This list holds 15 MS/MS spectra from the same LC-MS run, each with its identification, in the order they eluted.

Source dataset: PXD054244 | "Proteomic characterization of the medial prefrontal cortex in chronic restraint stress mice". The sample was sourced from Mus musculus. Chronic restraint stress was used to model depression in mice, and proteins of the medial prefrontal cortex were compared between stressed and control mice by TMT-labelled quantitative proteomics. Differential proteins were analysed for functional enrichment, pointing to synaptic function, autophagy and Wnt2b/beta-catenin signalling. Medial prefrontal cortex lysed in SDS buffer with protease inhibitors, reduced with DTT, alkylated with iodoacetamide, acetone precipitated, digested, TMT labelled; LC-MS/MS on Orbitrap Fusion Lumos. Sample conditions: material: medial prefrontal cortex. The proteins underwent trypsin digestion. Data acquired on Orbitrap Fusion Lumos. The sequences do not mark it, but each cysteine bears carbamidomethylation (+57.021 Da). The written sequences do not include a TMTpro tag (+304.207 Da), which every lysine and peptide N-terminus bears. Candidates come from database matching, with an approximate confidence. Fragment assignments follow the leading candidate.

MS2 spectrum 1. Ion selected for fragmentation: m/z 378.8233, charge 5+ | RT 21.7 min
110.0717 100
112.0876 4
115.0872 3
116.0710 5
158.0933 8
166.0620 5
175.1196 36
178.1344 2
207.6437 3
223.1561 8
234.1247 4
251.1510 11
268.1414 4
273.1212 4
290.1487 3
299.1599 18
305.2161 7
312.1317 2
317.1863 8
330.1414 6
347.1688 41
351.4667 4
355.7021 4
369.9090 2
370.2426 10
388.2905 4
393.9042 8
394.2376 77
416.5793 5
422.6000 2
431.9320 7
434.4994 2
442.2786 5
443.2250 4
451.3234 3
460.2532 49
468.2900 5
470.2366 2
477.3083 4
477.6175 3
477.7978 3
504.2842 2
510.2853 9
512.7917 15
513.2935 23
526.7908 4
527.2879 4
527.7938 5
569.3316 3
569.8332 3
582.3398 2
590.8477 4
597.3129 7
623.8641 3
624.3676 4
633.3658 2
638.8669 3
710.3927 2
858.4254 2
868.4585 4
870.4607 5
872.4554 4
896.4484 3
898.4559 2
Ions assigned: 175.1196: y1, 290.1487: y2, 347.1688: y3, 460.2532: y4, 597.3129: y5, 299.1599: y5 2+, 710.3927: y6, 355.7021: y6 2+, 633.3658: b3, 317.1863: b3 2+, 590.8477: b5 2+, 394.2376: b5 3+, 431.9320: b6 3+, 477.6175: b7 3+, 158.0933: y1-NH3, 273.1212: y2-NH3, 330.1414: y3-NH3, 443.2250: y4-NH3, 582.3398: b5-NH3 2+, 223.1561: int. LH-CO, 251.1510: int. LH, 110.0717: Imm-H, 112.0876: Imm-R-NH3, 305.2161: cleaved tag
Proposed sequence: RGDKDLHLGDR (prob. 0.99)
PTMs: only the fixed ones; Matched intensity: 69%; Measured neutral mass: 1889.080 Da

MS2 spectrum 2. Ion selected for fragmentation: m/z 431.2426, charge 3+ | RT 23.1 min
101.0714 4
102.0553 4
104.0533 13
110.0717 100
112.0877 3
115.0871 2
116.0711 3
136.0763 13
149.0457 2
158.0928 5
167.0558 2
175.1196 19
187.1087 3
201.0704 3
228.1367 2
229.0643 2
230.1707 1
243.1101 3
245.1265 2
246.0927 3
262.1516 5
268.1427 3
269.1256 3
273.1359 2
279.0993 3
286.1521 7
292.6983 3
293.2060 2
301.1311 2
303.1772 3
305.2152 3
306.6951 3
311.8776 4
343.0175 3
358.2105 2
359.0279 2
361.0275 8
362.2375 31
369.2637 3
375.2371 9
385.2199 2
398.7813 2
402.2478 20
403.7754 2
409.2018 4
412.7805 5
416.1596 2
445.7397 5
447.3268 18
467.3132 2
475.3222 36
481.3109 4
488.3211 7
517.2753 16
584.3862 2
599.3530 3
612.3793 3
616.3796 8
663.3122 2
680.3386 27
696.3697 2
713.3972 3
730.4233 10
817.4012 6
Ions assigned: 175.1196: y1, 303.1772: y2, 402.2478: y3, 517.2753: y4, 680.3386: y5, 817.4012: y6, 409.2018: y6 2+, 273.1359: y6 3+, 362.2375: b1, 475.3222: b2, 612.3793: b3, 306.6951: b3 2+, 445.7397: b5 2+, 158.0928: y1-NH3, 286.1521: y2-NH3, 385.2199: y3-NH3, 663.3122: y5-NH3, 447.3268: a2, 584.3862: a3, 228.1367: int. VQ, 279.0993: int. YD, 301.1311: int. HY, 416.1596: int. HYD, 101.0714: Imm-Q, 110.0717: Imm-H, 112.0877: Imm-R-NH3, 136.0763: Imm-Y, 305.2152: cleaved tag
Proposed sequence: GLHYDVQR (prob. 0.99)
PTMs: only the fixed ones; Matched intensity: 72%; Measured neutral mass: 1290.706 Da

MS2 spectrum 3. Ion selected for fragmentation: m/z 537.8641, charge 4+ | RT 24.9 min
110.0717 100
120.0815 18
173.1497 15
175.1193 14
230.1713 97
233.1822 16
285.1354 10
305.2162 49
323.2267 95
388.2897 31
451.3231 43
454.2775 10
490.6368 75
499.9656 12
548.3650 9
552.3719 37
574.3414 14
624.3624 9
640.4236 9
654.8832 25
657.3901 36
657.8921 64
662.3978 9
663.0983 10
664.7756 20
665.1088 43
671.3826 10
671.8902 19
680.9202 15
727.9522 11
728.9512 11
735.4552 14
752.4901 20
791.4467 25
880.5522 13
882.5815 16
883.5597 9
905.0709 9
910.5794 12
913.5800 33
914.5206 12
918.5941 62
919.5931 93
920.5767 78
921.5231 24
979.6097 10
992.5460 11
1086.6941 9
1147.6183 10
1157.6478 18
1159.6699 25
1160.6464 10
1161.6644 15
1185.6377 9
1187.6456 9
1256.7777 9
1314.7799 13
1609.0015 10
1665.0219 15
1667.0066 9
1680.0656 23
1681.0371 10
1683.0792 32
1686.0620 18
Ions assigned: 451.3231: y1, 552.3719: y2, 752.4901: y4, 880.5522: y5, 979.6097: y6, 305.2162: cleaved tag
Proposed sequence: KKVQSLTK (prob. 0.90)
PTMs: only the fixed ones; Matched intensity: 11%; From protein: Excitatory amino acid transporter 1 (Slc1a3, P56564); Measured neutral mass: 2147.427 Da

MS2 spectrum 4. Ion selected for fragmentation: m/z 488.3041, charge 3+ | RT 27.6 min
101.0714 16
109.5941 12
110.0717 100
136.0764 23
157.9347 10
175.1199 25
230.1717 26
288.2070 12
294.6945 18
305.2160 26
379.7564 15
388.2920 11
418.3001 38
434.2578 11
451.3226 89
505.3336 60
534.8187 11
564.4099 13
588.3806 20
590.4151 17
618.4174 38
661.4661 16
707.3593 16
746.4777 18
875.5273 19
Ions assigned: 451.3226: y1, 588.3806: y2, 294.6945: y2 2+, 418.3001: b1, 505.3336: b2, 618.4174: b3, 746.4777: b4, 875.5273: b5, 101.0714: Imm-Q, 110.0717: Imm-H, 305.2160: cleaved tag
Proposed sequence: LSLQEHK (prob. 0.99)
PTMs: only the fixed ones; Matched intensity: 67%; From protein: Mitochondrial ubiquitin ligase activator of NFKB 1 (Mul1, Q8VCM5); Measured neutral mass: 1461.890 Da

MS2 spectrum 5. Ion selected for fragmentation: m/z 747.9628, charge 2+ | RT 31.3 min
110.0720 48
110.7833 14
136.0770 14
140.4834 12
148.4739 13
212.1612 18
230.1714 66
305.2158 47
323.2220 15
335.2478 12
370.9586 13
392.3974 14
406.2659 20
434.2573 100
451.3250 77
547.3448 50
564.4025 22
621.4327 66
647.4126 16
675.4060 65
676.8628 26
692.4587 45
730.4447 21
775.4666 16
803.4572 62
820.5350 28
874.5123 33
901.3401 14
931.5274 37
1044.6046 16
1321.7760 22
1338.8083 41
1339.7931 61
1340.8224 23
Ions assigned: 451.3250: y1, 564.4025: y2, 621.4327: y3, 692.4587: y4, 820.5350: y5, 434.2573: b1, 547.3448: b2, 675.4060: b3, 803.4572: b4, 874.5123: b5, 931.5274: b6, 1044.6046: b7, 406.2659: a1, 647.4126: a3, 775.4666: a4, 305.2158: cleaved tag
Proposed sequence: ELQQAGLK (prob. 0.99)
PTMs: only the fixed ones; Matched intensity: 61%; From protein: Nuclear mitotic apparatus protein 1 (Numa1, E9Q7G0); Measured neutral mass: 1493.911 Da

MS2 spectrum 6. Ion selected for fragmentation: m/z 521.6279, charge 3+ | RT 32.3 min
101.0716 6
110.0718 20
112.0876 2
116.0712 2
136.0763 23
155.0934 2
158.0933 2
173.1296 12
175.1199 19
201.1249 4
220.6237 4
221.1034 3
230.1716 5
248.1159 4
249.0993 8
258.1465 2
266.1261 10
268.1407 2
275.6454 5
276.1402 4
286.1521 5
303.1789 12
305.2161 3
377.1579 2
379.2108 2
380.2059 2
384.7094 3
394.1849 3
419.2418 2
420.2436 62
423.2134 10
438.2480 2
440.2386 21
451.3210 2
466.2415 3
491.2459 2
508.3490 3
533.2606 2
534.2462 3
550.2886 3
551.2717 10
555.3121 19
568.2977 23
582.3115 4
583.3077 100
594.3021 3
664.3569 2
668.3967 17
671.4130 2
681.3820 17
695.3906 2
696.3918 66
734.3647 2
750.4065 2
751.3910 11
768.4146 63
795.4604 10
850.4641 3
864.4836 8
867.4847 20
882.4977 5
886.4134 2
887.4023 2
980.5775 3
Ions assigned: 175.1199: y1, 303.1789: y2, 440.2386: y3, 220.6237: y3 2+, 568.2977: y4, 681.3820: y5, 768.4146: y6, 384.7094: y6 2+, 867.4847: y7, 980.5775: y8, 420.2436: b1, 583.3077: b2, 696.3918: b3, 795.4604: b4, 882.4977: b5, 158.0933: y1-NH3, 286.1521: y2-NH3, 423.2134: y3-NH3, 550.2886: y4-H2O, 551.2717: y4-NH3, 276.1402: y4-NH3 2+, 664.3569: y5-NH3, 750.4065: y6-H2O, 751.3910: y6-NH3, 850.4641: y7-NH3, 864.4836: b5-H2O, 555.3121: a2, 668.3967: a3, 173.1296: int. SL-CO, 201.1249: int. SL, 266.1261: int. QH, 379.2108: int. LQH, 394.1849: int. QHQ, 466.2415: int. SLQH, 101.0716: Imm-Q, 110.0718: Imm-H, 112.0876: Imm-R-NH3, 136.0763: Imm-Y, 305.2161: cleaved tag
Proposed sequence: DYLVSLQHQR (prob. 0.99)
PTMs: only the fixed ones; Matched intensity: 90%; From protein: Traf2 and NCK-interacting protein kinase (Tnik, P83510); Measured neutral mass: 1561.862 Da

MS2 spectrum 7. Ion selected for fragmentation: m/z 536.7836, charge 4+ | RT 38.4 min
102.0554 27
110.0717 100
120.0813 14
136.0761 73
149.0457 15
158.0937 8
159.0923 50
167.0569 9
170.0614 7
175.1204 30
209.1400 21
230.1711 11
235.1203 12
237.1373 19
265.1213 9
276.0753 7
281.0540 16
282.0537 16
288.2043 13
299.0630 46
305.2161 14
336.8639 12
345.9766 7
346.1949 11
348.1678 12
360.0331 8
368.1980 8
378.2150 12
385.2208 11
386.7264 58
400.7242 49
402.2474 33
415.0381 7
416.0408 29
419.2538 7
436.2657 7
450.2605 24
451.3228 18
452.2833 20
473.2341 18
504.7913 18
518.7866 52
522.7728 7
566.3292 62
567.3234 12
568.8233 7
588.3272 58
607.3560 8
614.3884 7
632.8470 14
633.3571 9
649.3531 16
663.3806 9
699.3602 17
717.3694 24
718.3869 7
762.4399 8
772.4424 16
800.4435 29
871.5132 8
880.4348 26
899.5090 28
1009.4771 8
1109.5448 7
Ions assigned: 175.1204: y1, 288.2043: y2, 402.2474: y3, 588.3272: y4, 717.3694: y5, 880.4348: y6, 1009.4771: y7, 452.2833: b1, 566.3292: b2, 663.3806: b3, 800.4435: b4, 400.7242: b4 2+, 899.5090: b5, 450.2605: b5 2+, 518.7866: b6 2+, 346.1949: b6 3+, 632.8470: b8 2+, 158.0937: y1-NH3, 385.2208: y3-NH3, 699.3602: y5-H2O, 772.4424: a4, 871.5132: a5, 209.1400: int. HV-CO, 235.1203: int. PH, 237.1373: int. HV, 102.0554: Imm-E, 110.0717: Imm-H, 120.0813: Imm-F, 136.0761: Imm-Y, 159.0923: Imm-W, 305.2161: cleaved tag
Proposed sequence: FNPHVHVEYEWNLR (prob. 0.99)
PTMs: only the fixed ones; Matched intensity: 66%; From protein: Arf-GAP with SH3 domain, ANK repeat and PH domain-containing protein 1 (Asap1, Q9QWY8); Measured neutral mass: 2143.105 Da

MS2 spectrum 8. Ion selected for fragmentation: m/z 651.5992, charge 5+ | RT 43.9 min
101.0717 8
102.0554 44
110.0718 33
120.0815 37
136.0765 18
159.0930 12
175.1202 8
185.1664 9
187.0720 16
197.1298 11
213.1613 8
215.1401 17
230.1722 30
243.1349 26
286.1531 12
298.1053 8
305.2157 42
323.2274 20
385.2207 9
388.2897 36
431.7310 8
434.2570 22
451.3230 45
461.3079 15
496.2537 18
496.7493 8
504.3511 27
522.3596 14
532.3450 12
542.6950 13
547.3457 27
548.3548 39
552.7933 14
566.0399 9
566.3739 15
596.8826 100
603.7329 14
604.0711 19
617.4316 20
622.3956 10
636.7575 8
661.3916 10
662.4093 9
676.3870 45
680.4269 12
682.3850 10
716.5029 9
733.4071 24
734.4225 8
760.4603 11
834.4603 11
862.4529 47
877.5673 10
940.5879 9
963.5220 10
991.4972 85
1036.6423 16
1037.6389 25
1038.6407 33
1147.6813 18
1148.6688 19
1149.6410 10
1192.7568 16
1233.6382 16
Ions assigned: 451.3230: y1, 548.3548: y4 2+, 1192.7568: y5, 596.8826: y5 2+, 566.0399: y7 3+, 603.7329: y8 3+, 636.7575: y9 3+, 434.2570: b1, 547.3457: b2, 676.3870: b3, 733.4071: b4, 862.4529: b5, 991.4972: b6, 1233.6382: b8, 834.4603: a5, 617.4316: int. LAK, 716.5029: int. VLAK, 102.0554: Imm-E, 305.2157: cleaved tag, 566.3739: y7 3+ isotope, 604.0711: y8 3+ isotope
Proposed sequence: EIEGEEIEIVLAKPPDKK (prob. 0.99)
PTMs: only the fixed ones; Matched intensity: 50%; From protein: Heterogeneous nuclear ribonucleoprotein Q (Hnrnpr, Q8VHM5); Measured neutral mass: 3252.960 Da

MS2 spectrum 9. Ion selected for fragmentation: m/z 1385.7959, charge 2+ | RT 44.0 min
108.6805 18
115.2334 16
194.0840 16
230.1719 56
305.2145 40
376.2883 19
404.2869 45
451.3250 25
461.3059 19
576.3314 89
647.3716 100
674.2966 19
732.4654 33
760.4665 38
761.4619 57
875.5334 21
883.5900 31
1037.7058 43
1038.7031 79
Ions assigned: 451.3250: y1, 1037.7058: y4, 404.2869: b1, 461.3059: b2, 576.3314: b3, 647.3716: b4, 760.4665: b5, 376.2883: a1, 732.4654: a5, 305.2145: cleaved tag
Proposed sequence: VGDAIPSVEVFEGEPGKK (prob. 0.90)
PTMs: only the fixed ones; Matched intensity: 59%; From protein: Peroxiredoxin-5, mitochondrial (Prdx5, P99029); Measured neutral mass: 2769.577 Da

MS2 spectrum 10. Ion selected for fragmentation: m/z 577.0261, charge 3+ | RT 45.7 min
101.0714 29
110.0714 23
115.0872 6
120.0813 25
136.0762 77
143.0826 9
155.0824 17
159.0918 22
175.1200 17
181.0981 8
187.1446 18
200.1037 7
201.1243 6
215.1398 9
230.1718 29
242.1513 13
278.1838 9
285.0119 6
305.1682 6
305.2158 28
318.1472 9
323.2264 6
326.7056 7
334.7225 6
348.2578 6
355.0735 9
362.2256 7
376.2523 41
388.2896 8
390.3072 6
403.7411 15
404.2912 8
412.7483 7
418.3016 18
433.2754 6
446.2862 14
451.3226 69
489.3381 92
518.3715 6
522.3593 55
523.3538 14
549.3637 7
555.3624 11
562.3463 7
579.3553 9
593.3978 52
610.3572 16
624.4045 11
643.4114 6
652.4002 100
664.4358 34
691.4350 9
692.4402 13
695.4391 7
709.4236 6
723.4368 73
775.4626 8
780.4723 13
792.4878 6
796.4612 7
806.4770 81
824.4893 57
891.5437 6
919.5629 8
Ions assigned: 451.3226: y1, 522.3593: y2, 593.3978: y3, 664.4358: y4, 792.4878: y5, 376.2523: b1, 489.3381: b2, 652.4002: b3, 723.4368: b4, 824.4893: b5, 775.4626: y5-NH3, 806.4770: b5-H2O, 919.5629: b6-H2O, 348.2578: a1, 624.4045: a3, 115.0872: int. AA-CO, 143.0826: int. AA, 187.1446: int. TL-CO, 200.1037: int. QA, 215.1398: int. TL, 242.1513: int. LQ, 101.0714: Imm-Q, 136.0762: Imm-Y, 305.2158: cleaved tag
Proposed sequence: ALYATLQAAAK (prob. 0.99)
PTMs: only the fixed ones; Matched intensity: 67%; From protein: PNMA family member 8B (Pnma8b, G3X9N3); Measured neutral mass: 1728.056 Da

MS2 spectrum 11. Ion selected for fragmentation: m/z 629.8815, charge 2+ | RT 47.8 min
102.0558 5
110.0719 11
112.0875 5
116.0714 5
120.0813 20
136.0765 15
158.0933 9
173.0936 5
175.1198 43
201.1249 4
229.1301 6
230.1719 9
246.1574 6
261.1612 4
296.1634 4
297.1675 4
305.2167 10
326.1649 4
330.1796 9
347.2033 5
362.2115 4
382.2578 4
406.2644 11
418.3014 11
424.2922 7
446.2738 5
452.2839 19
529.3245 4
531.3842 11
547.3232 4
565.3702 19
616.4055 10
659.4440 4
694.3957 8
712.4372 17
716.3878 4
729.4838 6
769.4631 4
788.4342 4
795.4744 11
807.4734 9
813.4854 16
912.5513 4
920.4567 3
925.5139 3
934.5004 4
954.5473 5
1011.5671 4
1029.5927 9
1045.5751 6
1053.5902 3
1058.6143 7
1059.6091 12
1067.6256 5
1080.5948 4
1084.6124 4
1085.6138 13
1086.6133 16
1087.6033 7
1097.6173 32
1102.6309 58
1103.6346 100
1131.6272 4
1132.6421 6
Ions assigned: 175.1198: y1, 246.1574: y2, 347.2033: y3, 446.2738: y4, 547.3232: y5, 694.3957: y6, 807.4734: y7, 452.2839: b1, 565.3702: b2, 712.4372: b3, 813.4854: b4, 912.5513: b5, 158.0933: y1-NH3, 229.1301: y2-NH3, 330.1796: y3-NH3, 795.4744: b4-H2O, 424.2922: a1, 362.2115: int. IFT, 112.0875: Imm-R-NH3, 120.0813: Imm-F, 305.2167: cleaved tag
Proposed sequence: FIFTVTAR (prob. 0.99)
PTMs: only the fixed ones; Matched intensity: 35%; From protein: Protocadherin 9 (Pcdh9, F8VPK8); Measured neutral mass: 1257.748 Da

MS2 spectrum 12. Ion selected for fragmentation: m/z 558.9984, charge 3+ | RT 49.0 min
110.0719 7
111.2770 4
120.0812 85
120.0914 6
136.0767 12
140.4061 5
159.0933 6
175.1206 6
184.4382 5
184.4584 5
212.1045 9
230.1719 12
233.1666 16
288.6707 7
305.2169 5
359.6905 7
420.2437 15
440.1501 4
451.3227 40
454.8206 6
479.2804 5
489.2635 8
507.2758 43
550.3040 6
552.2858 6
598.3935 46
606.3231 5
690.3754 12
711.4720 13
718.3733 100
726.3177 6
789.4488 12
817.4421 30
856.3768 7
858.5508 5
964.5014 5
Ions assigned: 451.3227: y1, 598.3935: y2, 711.4720: y3, 858.5508: y4, 420.2437: b1, 507.2758: b2, 718.3733: b4, 817.4421: b5, 489.2635: b2-H2O, 479.2804: a2, 690.3754: a4, 789.4488: a5, 212.1045: int. PN, 120.0812: Imm-F, 305.2169: cleaved tag
Proposed sequence: DSPNVFLFK (prob. 0.99)
PTMs: only the fixed ones; Matched intensity: 75%; From protein: Cannabinoid receptor 1 (Cnr1, P47746); Measured neutral mass: 1673.973 Da

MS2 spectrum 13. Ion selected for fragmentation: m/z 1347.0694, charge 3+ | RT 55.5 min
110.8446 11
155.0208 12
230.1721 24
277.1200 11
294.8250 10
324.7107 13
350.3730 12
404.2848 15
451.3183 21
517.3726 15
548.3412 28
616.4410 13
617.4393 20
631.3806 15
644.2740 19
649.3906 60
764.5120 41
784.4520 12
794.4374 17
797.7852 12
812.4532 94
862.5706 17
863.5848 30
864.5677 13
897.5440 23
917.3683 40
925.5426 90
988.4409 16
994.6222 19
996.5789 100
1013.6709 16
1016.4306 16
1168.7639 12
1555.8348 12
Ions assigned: 1168.7639: y5, 548.3412: b3, 649.3906: b4, 812.4532: b5, 925.5426: b6, 996.5789: b7, 631.3806: b4-H2O, 794.4374: b5-H2O, 897.5440: a6, 277.1200: int. EF, 644.2740: int. PPGNYD
Proposed sequence: GSVTYIAPPGNYDASDVVLELEFEGVKEK (prob. 0.90)
PTMs: only the fixed ones; Matched intensity: 53%; From protein: V-type proton ATPase catalytic subunit A (Atp6v1a, P50516); Measured neutral mass: 4038.186 Da

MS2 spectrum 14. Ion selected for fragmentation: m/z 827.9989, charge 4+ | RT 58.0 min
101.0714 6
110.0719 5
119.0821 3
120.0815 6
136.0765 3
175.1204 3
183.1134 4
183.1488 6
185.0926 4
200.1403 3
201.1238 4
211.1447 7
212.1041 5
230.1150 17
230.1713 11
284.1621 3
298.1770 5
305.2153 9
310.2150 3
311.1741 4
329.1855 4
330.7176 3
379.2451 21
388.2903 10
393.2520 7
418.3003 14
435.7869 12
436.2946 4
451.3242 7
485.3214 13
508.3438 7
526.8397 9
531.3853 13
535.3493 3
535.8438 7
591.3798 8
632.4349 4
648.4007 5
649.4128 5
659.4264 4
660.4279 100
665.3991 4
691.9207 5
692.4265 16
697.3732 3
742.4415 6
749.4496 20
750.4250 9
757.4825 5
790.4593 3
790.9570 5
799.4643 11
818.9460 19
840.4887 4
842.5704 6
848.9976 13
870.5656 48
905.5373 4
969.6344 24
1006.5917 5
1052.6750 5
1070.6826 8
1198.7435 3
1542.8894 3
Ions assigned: 451.3242: y1, 508.3438: y2, 692.4265: y4, 749.4496: y5, 591.3798: y6 2+, 648.4007: y7 2+, 691.9207: y8 2+, 742.4415: y9 2+, 799.4643: y10 2+, 848.9976: y11 2+, 905.5373: y12 2+, 1006.5917: y14 2+, 418.3003: b1, 531.3853: b2, 660.4279: b3, 757.4825: b4, 870.5656: b5, 969.6344: b6, 1070.6826: b7, 1198.7435: b8, 790.4593: y10-H2O 2+, 790.9570: y10-NH3 2+, 840.4887: y11-NH3 2+, 1052.6750: b7-H2O, 632.4349: a3, 842.5704: a5, 183.1134: int. VT-H2O, 183.1488: int. PL-CO, 185.0926: int. PS, 201.1238: int. VT, 211.1447: int. PL, 212.1041: int. TQ-H2O, 230.1150: int. TQ, 310.2150: int. PLV, 311.1741: int. VTQ-H2O, 329.1855: int. VTQ, 101.0714: Imm-Q, 305.2153: cleaved tag
Proposed sequence: LLEPLVTQVTTLVNTSNKGPSGK (prob. 0.99)
PTMs: only the fixed ones; Matched intensity: 70%; From protein: Catenin alpha-2 (Ctnna2, Q61301); Measured neutral mass: 3307.966 Da

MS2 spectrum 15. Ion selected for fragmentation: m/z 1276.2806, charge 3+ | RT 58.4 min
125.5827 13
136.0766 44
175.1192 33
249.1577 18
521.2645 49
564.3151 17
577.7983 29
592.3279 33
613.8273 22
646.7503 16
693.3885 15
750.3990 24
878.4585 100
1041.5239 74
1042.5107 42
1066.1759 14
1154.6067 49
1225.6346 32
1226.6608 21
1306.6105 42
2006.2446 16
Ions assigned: 175.1192: y1, 564.3151: y4, 1306.6105: y10, 592.3279: b3, 750.3990: b5, 878.4585: b6, 1041.5239: b7, 1154.6067: b8, 1225.6346: b9, 136.0766: Imm-Y
Proposed sequence: GTETGQYLAMDTEGLLYGSQTPNEECLFLER (prob. 0.90)
PTMs: only the fixed ones; Matched intensity: 64%; From protein: Fibroblast growth factor 1 (Fgf1, P61148); Measured neutral mass: 3825.820 Da